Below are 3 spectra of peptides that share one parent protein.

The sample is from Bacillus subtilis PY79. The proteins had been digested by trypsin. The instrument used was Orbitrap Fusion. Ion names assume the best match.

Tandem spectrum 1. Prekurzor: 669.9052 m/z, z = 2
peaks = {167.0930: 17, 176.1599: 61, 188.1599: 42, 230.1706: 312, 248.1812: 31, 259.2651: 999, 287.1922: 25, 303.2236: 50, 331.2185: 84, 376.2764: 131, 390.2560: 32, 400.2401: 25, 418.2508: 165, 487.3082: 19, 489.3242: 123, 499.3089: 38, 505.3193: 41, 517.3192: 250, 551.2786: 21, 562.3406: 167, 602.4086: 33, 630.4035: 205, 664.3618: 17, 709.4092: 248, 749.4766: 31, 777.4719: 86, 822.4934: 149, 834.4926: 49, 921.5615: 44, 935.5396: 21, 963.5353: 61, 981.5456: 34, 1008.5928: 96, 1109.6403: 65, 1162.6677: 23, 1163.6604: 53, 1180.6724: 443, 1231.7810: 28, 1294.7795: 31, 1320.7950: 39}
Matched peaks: 230.1706 is cleaved tag, 517.3192 is b3, 709.4092 is y4, 630.4035 is b4, 562.3406 is y3, 418.2508 is b2, 822.4934 is y5, 376.2764 is y1, 489.3242 is a3, 1008.5928 is y7, 777.4719 is b5, 331.2185 is b1, 963.5353 is b7, 303.2236 is a1, 834.4926 is b6, 921.5615 is y6, 505.3193 is y2, 499.3089 is b3-H2O, 602.4086 is a4, 390.2560 is a2, 749.4766 is a5, 400.2401 is b2-H2O, 935.5396 is a7, 487.3082 is y2-H2O
Candidate: [TMT6plex]-TSVIFGEK[TMT6plex]
Estimated confidence: confident, 99%

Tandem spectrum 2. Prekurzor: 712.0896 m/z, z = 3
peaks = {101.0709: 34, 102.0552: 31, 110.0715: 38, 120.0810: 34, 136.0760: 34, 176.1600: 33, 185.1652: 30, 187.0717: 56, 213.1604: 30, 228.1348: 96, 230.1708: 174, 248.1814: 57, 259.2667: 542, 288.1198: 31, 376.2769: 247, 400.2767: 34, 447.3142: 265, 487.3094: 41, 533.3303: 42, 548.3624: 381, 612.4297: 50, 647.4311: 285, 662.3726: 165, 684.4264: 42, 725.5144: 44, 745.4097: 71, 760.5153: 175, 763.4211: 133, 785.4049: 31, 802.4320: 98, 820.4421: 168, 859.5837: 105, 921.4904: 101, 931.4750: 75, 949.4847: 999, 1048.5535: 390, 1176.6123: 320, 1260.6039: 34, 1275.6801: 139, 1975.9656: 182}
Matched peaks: 949.4847 is b7, 1048.5535 is b8, 548.3624 is y3, 1176.6123 is b9, 647.4311 is y4, 447.3142 is y2, 376.2769 is y1, 760.5153 is y5, 230.1708 is cleaved tag, 820.4421 is b6, 662.3726 is b4, 1275.6801 is b10, 763.4211 is b5, 859.5837 is y6, 921.4904 is a7, 802.4320 is b6-H2O, 228.1348 is int(VQ), 931.4750 is b7-H2O, 745.4097 is b5-H2O, 187.0717 is int(GE), 533.3303 is b3, 120.0810 is imm(F), 101.0709 is imm(Q), 102.0552 is imm(E), 288.1198 is int(ETG), 185.1652 is int(VL-CO), 213.1604 is int(VL)
Candidate: [TMT6plex]-VGFETGEVQVVLVTAK[TMT6plex]
Estimated confidence: confident, 99%

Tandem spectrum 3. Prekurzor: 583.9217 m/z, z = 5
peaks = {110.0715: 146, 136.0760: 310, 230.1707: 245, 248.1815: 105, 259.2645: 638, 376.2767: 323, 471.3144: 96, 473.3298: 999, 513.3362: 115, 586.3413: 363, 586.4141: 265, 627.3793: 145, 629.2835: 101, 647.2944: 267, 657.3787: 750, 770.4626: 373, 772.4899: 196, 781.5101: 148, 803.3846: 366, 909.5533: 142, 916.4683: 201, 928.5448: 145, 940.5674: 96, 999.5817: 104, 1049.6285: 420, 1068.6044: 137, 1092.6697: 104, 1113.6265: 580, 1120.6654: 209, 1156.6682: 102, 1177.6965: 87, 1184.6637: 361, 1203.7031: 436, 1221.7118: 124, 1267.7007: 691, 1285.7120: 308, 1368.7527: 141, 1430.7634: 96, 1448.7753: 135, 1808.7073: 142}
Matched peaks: 473.3298 is y2, 1267.7007 is y9, 1113.6265 is b6, 1049.6285 is b6-CH4SO, 1184.6637 is b7, 376.2767 is y1, 136.0760 is imm(Y), 1285.7120 is b8, 586.4141 is y3, 230.1707 is cleaved tag, 1120.6654 is b7-CH4SO, 772.4899 is y4, 781.5101 is b3, 110.0715 is imm(H), 928.5448 is b4, 909.5533 is y5, 1368.7527 is y10, 1448.7753 is b9, 1221.7118 is b8-CH4SO, 999.5817 is b5, 1156.6682 is a7, 1430.7634 is b9-H2O
Candidate: [TMT6plex]-K[TMT6plex]HGM[Oxidation]ANATYVTGTAEHWLPK[TMT6plex]
Estimated confidence: confident, 99%

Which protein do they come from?
Uncharacterized RNA methyltransferase YfjO (yfjO, O31545).

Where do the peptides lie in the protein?
VGFETGEVQVVLVTAK (214-229), TSVIFGEK (261-268), KHGMANATYVTGTAEHWLPK (361-380).

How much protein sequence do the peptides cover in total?
covered=44; length=466 residues; coverage=9%